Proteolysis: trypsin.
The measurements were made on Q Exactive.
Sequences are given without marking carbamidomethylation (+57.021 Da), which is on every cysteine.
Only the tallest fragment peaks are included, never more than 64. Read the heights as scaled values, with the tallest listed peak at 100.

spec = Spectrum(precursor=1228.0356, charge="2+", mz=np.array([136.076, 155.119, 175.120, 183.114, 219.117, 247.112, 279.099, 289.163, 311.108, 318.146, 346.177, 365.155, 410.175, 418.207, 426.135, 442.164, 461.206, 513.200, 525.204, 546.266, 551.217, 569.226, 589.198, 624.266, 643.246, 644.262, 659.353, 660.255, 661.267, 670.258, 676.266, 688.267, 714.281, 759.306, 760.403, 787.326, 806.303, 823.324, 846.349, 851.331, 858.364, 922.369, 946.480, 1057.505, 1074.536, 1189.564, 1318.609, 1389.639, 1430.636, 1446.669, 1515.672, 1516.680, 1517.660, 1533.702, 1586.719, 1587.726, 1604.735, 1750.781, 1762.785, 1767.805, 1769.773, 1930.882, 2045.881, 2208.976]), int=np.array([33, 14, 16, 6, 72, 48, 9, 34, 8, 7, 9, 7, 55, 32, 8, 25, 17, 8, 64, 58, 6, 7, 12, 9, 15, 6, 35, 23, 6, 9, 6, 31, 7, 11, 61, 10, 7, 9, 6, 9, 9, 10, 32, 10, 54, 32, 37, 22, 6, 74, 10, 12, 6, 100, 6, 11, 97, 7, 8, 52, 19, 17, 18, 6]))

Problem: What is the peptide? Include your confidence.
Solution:
1) M(+15.99)VYDYYASGAEDQWTLQENR: confident, 99%

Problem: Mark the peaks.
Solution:
mz,ion
175.120,y1 +R
289.163,y2 +N
418.207,y3 +E
546.266,y4 +Q
659.353,y5 +L
760.403,y6 +T
946.480,y7 +W
1074.536,y8 +Q
1189.564,y9 +D
1318.609,y10 +E
1389.639,y11 +A
1446.669,y12 +G
1533.702,y13 +S
1604.735,y14 +A
1767.805,y15 +Y
1930.882,y16 +Y
2045.881,y17 +D
2208.976,y18 +Y
247.112,b2 +M(+15.99)V
410.175,b3 +Y
525.204,b4 +D
688.267,b5 +Y
851.331,b6 +Y
922.369,b7 +A
1057.505,y8-17
1516.680,y13-17
1586.719,y14-18
1587.726,y14-17
1750.781,y15-17
183.114,b2-64
346.177,b3-64
461.206,b4-64
624.266,b5-64
670.258,b5-18
219.117,a2
279.099,int YD
442.164,int YDY
513.200,int DYYA
136.076,immonium Y

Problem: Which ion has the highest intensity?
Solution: m/z 1533.702, ion y13, the last 13 residues (SGAEDQWTLQENR), charge 1+.